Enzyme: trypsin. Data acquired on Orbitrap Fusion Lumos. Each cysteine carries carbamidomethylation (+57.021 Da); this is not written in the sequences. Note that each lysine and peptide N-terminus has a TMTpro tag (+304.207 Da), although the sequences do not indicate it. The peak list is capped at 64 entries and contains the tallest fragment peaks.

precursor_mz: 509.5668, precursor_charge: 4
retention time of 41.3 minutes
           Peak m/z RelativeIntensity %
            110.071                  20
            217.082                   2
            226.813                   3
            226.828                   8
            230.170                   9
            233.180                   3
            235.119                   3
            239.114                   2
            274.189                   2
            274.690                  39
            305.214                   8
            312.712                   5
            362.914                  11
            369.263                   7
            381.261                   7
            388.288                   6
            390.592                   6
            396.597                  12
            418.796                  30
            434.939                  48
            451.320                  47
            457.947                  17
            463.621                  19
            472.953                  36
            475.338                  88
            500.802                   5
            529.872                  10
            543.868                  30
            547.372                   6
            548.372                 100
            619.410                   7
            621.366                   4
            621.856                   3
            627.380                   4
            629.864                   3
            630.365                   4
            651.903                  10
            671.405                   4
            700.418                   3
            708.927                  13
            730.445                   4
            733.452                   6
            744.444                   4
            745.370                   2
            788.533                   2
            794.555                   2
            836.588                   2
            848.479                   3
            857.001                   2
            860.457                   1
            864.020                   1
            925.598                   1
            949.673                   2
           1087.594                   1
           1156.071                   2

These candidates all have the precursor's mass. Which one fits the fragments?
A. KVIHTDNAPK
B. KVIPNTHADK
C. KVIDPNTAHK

Option A, KVIHTDNAPK.

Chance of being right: 0.99
Fragment ions: 451.320 [y1], 548.372 [y2], 274.690 [y2^2], 619.410 [y3], 733.452 [y4], 848.479 [y5], 369.263 [b1^2], 836.588 [b2], 418.796 [b2^2], 949.673 [b3], 475.338 [b3^2], 543.868 [b4^2], 362.914 [b4^3], 396.597 [b5^3], 651.903 [b6^2], 434.939 [b6^3], 708.927 [b7^2], 472.953 [b7^3], 744.444 [b8^2], 700.418 [b7-NH3^2], 217.082 [internal TD], 239.114 [internal HT], 110.071 [immonium H], 305.214 [intact tag]